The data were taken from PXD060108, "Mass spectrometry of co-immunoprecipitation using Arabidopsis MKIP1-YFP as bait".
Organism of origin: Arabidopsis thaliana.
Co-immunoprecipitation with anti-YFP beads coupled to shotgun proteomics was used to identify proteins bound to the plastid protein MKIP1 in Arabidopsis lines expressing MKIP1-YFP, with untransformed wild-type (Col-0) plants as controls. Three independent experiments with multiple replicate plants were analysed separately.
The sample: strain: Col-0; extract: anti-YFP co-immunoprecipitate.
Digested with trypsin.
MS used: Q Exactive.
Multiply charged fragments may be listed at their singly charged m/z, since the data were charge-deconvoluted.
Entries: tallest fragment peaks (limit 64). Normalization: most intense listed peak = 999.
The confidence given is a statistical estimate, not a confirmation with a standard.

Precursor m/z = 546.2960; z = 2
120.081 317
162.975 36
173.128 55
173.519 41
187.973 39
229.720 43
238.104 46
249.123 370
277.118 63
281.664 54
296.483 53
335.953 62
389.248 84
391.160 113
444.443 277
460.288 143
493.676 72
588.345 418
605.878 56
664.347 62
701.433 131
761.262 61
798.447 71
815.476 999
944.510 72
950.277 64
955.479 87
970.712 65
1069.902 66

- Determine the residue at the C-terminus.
  R (arginine).

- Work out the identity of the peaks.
  y(7) = 815.476; y(5) = 588.345; a(2) = 249.123; immonium F = 120.081; y(4) = 460.288; y(6) = 701.433; b(3) = 391.160; y(3) = 389.248; y(8) = 944.510; y(7)-17 = 798.447; b(2) = 277.118

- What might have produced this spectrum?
  FENLQALTR
Confidence in the match: near certain

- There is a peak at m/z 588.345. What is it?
  Assignment for m/z 588.345: y(5), i.e. the last 5 residues (QALTR), charge 1+.

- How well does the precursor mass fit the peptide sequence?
  +0.3 ppm, based on a calculated m/z of 546.2958.

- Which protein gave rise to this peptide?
  Valine--tRNA ligase, chloroplastic/mitochondrial 2 (EMB2247, F4KE63), residues 811 to 819 (other genes whose proteins hold it: 3).

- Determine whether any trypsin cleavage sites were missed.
  None were missed.